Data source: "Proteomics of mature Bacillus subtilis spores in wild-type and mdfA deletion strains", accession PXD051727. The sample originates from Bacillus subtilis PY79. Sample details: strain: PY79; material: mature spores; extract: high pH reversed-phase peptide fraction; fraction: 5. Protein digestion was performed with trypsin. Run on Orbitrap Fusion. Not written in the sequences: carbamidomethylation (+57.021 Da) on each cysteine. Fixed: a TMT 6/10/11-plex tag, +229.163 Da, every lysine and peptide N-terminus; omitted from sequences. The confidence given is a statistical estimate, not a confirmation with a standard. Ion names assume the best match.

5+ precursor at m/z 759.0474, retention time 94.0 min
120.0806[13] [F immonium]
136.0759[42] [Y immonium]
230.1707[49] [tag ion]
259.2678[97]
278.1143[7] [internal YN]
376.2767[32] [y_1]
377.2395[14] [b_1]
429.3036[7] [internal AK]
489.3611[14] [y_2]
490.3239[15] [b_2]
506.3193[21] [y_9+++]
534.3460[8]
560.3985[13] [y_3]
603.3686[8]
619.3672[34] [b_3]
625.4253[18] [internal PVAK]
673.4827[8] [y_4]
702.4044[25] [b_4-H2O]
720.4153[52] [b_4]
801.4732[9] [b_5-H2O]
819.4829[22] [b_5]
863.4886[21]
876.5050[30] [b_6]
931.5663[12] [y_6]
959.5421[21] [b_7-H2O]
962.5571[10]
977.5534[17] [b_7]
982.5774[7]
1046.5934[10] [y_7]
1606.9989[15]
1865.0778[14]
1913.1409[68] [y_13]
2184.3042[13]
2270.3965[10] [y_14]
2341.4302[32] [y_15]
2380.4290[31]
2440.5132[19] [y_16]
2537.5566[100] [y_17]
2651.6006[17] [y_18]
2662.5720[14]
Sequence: FIETVGTYNPVAKPAEVKIDEELALK (near certain)
Molecular formula: C164[13C]16H292N34[15N]4O49
Intensity explained: 76%
Backbone bonds with an ion: 20 of 25
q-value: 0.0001
Protein: Small ribosomal subunit protein bS16 (rpsP, P21474)
Location: 33-58
Protein's organism: Bacillus subtilis
Observed mass: 3790.201 Da
Residues the ladder does not order: P14-V17, K18-I19
Further peaks fit a co-eluting peptide: YLPPYVFYGVNYAAAEDISHSAK (4+, m/z 759.15): 534.35 y_3, 603.37 b_3, 863.49 b_5, 962.56 b_6